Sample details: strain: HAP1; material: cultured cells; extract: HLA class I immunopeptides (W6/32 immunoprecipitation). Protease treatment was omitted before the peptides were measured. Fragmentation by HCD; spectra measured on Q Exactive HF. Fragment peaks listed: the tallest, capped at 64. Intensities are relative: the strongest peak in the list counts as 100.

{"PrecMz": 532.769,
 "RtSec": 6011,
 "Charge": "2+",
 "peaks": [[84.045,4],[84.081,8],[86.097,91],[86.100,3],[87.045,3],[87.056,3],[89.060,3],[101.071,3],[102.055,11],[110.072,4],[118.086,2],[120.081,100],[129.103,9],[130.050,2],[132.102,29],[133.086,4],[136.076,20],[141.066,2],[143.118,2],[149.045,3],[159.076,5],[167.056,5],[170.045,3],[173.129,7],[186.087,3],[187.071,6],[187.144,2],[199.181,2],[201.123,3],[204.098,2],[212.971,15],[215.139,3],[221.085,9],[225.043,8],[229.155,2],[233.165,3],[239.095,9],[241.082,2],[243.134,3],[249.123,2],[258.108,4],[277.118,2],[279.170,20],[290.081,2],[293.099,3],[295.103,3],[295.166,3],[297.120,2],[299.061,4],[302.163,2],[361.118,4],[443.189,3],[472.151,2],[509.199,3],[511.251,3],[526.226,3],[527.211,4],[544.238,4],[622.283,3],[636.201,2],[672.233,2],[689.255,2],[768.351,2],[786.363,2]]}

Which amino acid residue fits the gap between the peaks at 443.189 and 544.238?
The interval measures 101.049 and matches threonine (T), residue mass 101.048.

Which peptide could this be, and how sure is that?
QEGQTLEFL
Est. probability: 0.99
Runners-up: none

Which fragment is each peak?
y1 = 132.10; y2 = 279.17; b2 = 258.11; b4 = 443.19; b5 = 544.24; b7 = 786.36; b2-NH3 = 241.08; b3-H2O = 297.12; b5-H2O = 526.23; b5-NH3 = 527.21; b7-H2O = 768.35; a1 = 101.07; internal EG-CO = 159.08; internal GQ = 186.09; internal EG = 187.07; internal TL-CO = 187.14; internal TL = 215.14; internal LE = 243.13; internal EF-CO = 249.12; internal EF = 277.12; imm E-H2O = 84.05; imm L/I = 86.10; imm E = 102.06; imm F = 120.08

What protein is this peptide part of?
Laminin subunit beta-2 (LAMB2, P55268), residues 603 to 611.